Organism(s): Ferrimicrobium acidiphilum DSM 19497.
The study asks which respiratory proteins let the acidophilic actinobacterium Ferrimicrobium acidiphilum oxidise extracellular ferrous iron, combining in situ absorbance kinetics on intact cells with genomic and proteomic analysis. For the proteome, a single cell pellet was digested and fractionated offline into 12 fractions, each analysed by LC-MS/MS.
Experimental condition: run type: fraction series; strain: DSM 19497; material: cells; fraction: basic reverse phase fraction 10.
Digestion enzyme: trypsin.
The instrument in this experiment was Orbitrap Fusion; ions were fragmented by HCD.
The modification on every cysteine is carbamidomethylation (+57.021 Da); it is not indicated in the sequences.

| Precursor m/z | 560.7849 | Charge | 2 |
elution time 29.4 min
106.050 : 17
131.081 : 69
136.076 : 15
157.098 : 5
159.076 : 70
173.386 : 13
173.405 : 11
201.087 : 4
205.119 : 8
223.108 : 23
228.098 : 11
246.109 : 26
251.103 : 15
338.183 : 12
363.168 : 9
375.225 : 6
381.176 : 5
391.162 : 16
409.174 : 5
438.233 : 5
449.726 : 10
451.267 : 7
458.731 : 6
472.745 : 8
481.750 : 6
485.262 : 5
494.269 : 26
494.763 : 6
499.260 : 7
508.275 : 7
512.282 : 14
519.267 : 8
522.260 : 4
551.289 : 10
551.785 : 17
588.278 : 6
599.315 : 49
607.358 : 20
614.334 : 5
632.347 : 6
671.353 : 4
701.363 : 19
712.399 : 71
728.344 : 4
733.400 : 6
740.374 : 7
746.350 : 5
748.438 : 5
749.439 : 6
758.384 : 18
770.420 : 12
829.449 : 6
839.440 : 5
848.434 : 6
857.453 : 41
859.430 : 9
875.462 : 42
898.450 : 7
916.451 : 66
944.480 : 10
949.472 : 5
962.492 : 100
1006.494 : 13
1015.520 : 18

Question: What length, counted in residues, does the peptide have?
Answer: It contains 11 residues.

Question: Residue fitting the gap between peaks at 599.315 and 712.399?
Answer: Gap: 113.084 | Match: leucine or isoleucine (L/I) | Residue mass: 113.084

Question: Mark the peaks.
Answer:
| m/z | ion |
|---|---|
| 106.050 | y1 |
| 131.081 | a2 |
| 136.076 | Imm-Y |
| 157.098 | GV internal |
| 159.076 | b2 |
| 205.119 | y2 |
| 223.108 | SY-CO internal |
| 228.098 | b3-H2O |
| 246.109 | b3 |
| 251.103 | SY internal |
| 338.183 | LSH internal |
| 375.225 | y4 |
| 381.176 | a4 |
| 391.162 | b4-H2O |
| 409.174 | b4 |
| 438.233 | y8(2+) |
| 449.726 | b9-H2O(2+) |
| 451.267 | LSHL internal |
| 458.731 | b9(2+) |
| 472.745 | y9-H2O(2+) |
| 481.750 | y9(2+) |
| 494.269 | y5-H2O |
| 499.260 | b10-H2O(2+) |
| 512.282 | y5 |
| 522.260 | b5 |
| 551.785 | parent-H2O(2+) |
| 599.315 | y6 |
| 712.399 | y7 |
| 746.350 | b7 |
| 857.453 | y8-H2O |
| 859.430 | b8 |
| 875.462 | y8 |
| 916.451 | b9 |
| 944.480 | y9-H2O |
| 962.492 | y9 |
| 1015.520 | b10 |

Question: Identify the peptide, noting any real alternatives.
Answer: SASYLSHLGVS 99%